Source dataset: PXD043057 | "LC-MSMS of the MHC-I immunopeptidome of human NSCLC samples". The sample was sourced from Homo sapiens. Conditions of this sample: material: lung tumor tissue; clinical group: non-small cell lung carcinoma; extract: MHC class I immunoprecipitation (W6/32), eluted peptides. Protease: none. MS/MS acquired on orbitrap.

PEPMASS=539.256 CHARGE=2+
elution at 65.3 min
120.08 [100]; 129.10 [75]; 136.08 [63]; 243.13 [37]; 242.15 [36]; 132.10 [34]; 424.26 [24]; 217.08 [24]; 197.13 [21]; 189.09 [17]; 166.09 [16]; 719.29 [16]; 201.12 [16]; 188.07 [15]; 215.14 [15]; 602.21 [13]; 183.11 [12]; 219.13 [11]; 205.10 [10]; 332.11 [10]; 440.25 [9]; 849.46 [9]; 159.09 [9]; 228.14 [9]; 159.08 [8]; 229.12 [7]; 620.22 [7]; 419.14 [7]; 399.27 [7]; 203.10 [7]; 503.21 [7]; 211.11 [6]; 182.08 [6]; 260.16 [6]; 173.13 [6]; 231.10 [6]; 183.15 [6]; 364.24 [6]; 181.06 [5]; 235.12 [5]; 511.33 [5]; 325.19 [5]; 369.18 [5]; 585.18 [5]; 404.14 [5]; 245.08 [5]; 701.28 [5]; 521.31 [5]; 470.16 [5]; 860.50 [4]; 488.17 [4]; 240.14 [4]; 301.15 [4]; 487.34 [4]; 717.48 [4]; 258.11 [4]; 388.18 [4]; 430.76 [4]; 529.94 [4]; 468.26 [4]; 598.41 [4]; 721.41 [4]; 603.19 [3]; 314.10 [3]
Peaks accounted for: 132.10 y1 +L; 260.16 y2 +Q; 217.08 b2 +SE; 332.11 b3 +D; 419.14 b4 +S; 620.22 b6 +SN; 719.29 b7 +V; 242.15 y2-H2O; 243.13 y2-NH3; 314.10 b3-H2O; 488.17 b5-H2O; 602.21 b6-H2O; 603.19 b6-NH3; 701.28 b7-H2O; 189.09 a2; 301.15 SNV internal; 388.18 SSNV internal; 404.14 DSSN internal
Top candidate: SEDSSNVVQL (0.99)
Modified residues: none
Molecular formula: C43H72N12O20
Calculated mass: 1076.4986 Da
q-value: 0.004
Protein: Integrin beta-7 (ITGB7, P26010)
Precursor neutral mass: 1076.497 Da
Order not fixed by the main ion series: S1-E2, S5-N6